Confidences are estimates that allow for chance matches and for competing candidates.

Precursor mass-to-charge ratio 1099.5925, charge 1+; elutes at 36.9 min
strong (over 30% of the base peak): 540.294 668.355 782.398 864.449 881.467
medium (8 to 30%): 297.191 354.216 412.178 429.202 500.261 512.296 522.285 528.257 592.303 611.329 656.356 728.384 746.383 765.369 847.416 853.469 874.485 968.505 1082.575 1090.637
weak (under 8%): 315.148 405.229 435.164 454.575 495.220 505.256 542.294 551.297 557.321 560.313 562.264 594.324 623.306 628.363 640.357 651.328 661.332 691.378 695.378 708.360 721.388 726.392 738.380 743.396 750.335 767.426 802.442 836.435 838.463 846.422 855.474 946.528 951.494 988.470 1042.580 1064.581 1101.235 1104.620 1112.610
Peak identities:
- y5, 560.313
- y6, 746.383
- y7, 874.485
- y9, 1042.580
- b4, 354.216
- b5, 540.294
- b6, 668.355
- b7, 782.398
- b8, 881.467
- b9, 968.505
- y5-H2O, 542.294
- y6-H2O, 728.384
- b5-H2O, 522.285
- b6-NH3, 651.328
- b7-NH3, 765.369
- b8-NH3, 864.449
- a5, 512.296
- a6, 640.357
- a8, 853.469
- precursor-NH3, 1082.575
- PAK internal, 297.191
- WQ internal, 315.148
- WQNV internal, 528.257
- PAKWQ internal, 611.329
Sequence: GPAKWQNVSL - 99%
Elemental formula: C50H78N14O14
Theoretical neutral mass: 1098.5822 Da
Precursor error: +2.8 ppm
Matched intensity: 70%
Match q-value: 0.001
Precursor neutral mass: 1098.585 Da

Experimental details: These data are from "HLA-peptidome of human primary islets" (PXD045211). The sample originates from Homo sapiens. The study asks how interferon-alpha changes the HLA class I peptide repertoire presented by pancreatic beta cells, relevant to type 1 diabetes. This dataset holds the validation arm: HLA-I-bound peptides eluted from untreated primary human islet preparations from two non-diabetic donors, each injected twice. Experimental condition: material: pancreatic islets; clinical group: non-diabetic donor; treatment: none (untreated); extract: HLA class I-bound peptides (W6/32 immunoprecipitation). Digestion protocol: none (no protease). The mass spectrometer used for acquisition was timsTOF SCP.